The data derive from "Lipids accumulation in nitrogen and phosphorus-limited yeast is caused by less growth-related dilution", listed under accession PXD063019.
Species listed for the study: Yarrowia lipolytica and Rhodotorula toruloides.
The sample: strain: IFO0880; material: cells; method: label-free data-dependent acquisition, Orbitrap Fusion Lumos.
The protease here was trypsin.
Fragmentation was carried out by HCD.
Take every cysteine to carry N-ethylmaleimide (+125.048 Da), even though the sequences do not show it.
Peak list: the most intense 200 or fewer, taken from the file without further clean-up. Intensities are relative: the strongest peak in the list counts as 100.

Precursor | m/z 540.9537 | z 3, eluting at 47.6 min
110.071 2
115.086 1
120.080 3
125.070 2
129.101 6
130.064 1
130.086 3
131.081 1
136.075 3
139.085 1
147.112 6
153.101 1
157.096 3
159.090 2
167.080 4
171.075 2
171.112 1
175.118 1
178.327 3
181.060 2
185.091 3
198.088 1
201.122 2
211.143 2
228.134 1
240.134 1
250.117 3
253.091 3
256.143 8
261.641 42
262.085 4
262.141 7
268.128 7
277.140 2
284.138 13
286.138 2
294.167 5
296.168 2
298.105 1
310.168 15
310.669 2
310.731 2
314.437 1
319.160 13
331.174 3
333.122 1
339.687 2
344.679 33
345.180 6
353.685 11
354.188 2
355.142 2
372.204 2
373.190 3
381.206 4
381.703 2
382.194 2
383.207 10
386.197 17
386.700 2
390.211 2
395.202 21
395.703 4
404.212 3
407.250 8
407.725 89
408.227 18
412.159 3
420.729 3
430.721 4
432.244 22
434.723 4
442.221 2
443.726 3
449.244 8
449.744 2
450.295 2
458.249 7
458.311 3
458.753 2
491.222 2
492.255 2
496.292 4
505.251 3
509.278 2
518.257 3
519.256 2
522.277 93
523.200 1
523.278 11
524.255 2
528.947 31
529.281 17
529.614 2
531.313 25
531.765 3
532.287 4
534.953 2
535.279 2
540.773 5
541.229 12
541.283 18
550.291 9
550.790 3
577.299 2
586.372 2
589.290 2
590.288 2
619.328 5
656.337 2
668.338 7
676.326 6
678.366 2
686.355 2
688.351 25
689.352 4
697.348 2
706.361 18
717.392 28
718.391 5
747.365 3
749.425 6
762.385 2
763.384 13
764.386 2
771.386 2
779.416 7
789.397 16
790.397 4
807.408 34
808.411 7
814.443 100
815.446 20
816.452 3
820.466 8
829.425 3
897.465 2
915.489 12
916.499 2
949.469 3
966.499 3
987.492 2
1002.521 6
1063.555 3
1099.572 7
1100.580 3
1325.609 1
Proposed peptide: RHLDPSTPWVIGDK
Est. probability: 99%
Mods: none
Molecular formula: C73H113N21O21
Calculated monoisotopic mass: 1619.8420 Da
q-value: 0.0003
Precursor neutral mass: 1619.839 Da
Stretches of unproven order: R1-H2, G12-D13
Peak assignments:
110.071  Imm-H
129.101  y1-H2O+
130.086  y1-NH3+
147.112  y1+
157.096  PS-CO internal
159.090  Imm-W
167.080  PS-H2O internal
171.112  IG internal
185.091  PS internal
256.143  PW-CO internal
261.641  b4++
262.141  b4++ iso1
268.128  PST-H2O internal
277.140  b2-NH3+
284.138  PW internal
286.138  PST internal
294.167  b2+
310.168  b5++
310.669  b5++ iso1
319.160  y3+
344.679  b6-H2O++
345.180  b6-H2O++ iso1
353.685  b6++
354.188  b6++ iso1
383.207  PWV internal
395.202  b7-H2O++
395.703  b7-H2O++ iso1
404.212  b7++
407.250  b3+
407.725  y7++
408.227  y7++ iso1
432.244  y4+
443.726  b8-H2O++
449.244  y8-H2O++
449.744  y8-H2O++ iso1
458.249  y8++
458.753  y8++ iso1
496.292  PWVI internal
505.251  b4-NH3+
522.277  b4+
523.278  b4+ iso1
531.313  y5+
534.953  precursor-H2O+++
535.279  precursor-NH3+++
550.291  y10++
550.790  y10++ iso1
619.328  b5+
668.338  PSTPWV internal
678.366  a6+
688.351  b6-H2O+
689.352  b6-H2O+ iso1
706.361  b6+
717.392  y6+
718.391  y6+ iso1
779.416  a7+
789.397  b7-H2O+
790.397  b7-H2O+ iso1
807.408  b7+
808.411  b7+ iso1
814.443  y7+
815.446  y7+ iso1
816.452  y7+ iso2
915.489  y8+
916.499  y8+ iso1
1002.521  y9+
1099.572  y10+
1100.580  y10+ iso1